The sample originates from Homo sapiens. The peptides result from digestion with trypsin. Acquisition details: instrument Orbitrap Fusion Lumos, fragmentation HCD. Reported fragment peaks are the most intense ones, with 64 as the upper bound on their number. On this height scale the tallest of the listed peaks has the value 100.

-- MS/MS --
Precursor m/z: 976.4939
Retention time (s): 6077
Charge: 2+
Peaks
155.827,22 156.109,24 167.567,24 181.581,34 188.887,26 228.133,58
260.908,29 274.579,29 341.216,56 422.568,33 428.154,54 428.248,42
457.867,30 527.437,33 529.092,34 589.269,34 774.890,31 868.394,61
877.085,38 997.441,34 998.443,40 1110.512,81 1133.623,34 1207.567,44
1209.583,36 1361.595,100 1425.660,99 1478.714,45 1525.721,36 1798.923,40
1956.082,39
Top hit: (cam)-IGLSVSEVIEGYEIAC(cam)R
P(correct): 0.75
Peaks accounted for:
* 228.133 = b2
* 341.216 = b3
* 428.248 = b4
* 868.394 = y7
* 997.441 = y8
* 998.443 = y8 M+1
* 1110.512 = y9
* 1209.583 = y10
* 1425.660 = y12